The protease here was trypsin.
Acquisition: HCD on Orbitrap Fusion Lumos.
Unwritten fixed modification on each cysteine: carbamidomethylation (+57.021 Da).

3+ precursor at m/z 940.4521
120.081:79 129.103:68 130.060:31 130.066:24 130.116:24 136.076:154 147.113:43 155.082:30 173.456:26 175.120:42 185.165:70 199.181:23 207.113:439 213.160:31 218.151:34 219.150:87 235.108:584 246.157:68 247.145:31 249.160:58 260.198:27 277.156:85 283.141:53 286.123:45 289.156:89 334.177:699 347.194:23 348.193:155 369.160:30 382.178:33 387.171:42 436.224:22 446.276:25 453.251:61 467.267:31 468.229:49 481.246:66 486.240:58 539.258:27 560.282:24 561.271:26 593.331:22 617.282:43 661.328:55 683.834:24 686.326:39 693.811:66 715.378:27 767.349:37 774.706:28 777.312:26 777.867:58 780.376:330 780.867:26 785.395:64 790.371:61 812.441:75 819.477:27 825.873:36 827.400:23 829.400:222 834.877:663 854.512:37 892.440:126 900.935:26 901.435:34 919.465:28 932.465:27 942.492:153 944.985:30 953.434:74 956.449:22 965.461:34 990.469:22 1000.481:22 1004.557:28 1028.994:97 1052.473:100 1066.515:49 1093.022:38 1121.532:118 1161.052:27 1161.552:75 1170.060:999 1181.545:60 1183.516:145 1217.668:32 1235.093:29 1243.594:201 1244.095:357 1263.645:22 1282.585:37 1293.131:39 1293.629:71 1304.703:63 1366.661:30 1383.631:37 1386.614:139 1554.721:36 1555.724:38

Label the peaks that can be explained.
175.12 [y_1 +R], 246.16 [y_2 +A], 560.28 [y_5 +NAE], 661.33 [y_6 +T], 790.37 [y_7 +E], 953.43 [y_8 +Y], 1066.52 [y_9 +L], 1181.55 [y_10 +D], 1366.66 [y_12 +GK], 683.83 [y_12(2+)], 1554.72 [y_14 +GM], 777.87 [y_14(2+)], 827.40 [y_15(2+) +V], 900.94 [y_16(2+) +F], 1000.48 [y_18(2+) +AQ], 1028.99 [y_19(2+) +G], 1093.02 [y_20(2+) +Q], 1121.53 [y_21(2+) +G], 1170.06 [y_22(2+) +P], 1243.59 [y_23(2+) +F], 829.40 [y_23(3+)], 1293.13 [y_24(2+) +V], 235.11 [b_2 +AY], 334.18 [b_3 +V], 481.25 [b_4 +F], 956.45 [y_17-NH3(2+)], 1161.05 [y_22-H2O(2+)], 1161.55 [y_22-NH3(2+)], 207.11 [a_2], 453.25 [a_4], 155.08 [internal-PG], 219.15 [internal-VF-CO], 247.15 [internal-VF], 249.16 [internal-LY-CO], 277.16 [internal-LY], 283.14 [internal-PGQ], 539.26 [internal-PGQGAQ], 120.08 [imm. F], 136.08 [imm. Y], 901.44 [y_16(2+) M+1], 1244.10 [y_23(2+) M+1], 1293.63 [y_24(2+) M+1], 1555.72 [y_14 M+1]

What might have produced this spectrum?
* AYVFPGQGAQFVGMGKDLYETNAEAR - almost certain